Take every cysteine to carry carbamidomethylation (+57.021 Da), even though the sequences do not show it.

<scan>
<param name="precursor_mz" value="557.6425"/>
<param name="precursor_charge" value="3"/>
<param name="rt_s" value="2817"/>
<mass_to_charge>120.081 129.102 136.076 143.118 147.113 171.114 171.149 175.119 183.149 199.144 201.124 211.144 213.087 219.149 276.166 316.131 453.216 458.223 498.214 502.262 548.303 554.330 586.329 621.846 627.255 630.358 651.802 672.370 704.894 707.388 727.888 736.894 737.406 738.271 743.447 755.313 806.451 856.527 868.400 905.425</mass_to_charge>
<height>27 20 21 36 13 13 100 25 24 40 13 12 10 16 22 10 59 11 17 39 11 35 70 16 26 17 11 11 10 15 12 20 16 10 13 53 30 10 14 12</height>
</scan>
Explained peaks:
171.149 a2
175.119 y1
199.144 b2
276.166 y2
316.131 int PAM[Oxidation]
502.262 y4
554.330 y10-CH4SO 2+
586.329 y10 2+
621.846 y11 2+
630.358 y5
672.370 y12 2+
704.894 y13-CH4SO 2+
727.888 y13-H2O 2+
736.894 y13 2+
743.447 y6
856.527 y7
Best candidate: VVETAPAM[Oxidation]LLKPETR
Probability correct: 0.99
Modifications: oxidation on M8
Monoisotopic mass: 1669.9073 Da
Precursor mass error: -1.0 ppm
Cleavages seen: 10 of 14
Observed mass: 1669.906 Da
Apparently also in the isolation window: GIALHSQVIQEYCR (3+, m/z 558.62): b2 171.114, y3 498.214, y4 627.255, b7 707.388, y5 755.313, b8 806.451, y6 868.400

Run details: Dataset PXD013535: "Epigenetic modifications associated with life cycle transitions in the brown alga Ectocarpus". The sample was taken from Ectocarpus siliculosus. Recorded for this sample: strain: Ec32; material: histones from isolated nuclei; extract: acid-extracted histones, SDS-PAGE gel band, protease digest. Digested with trypsin. Spectra were acquired by HCD fragmentation; the instrument was Q Exactive HF-X.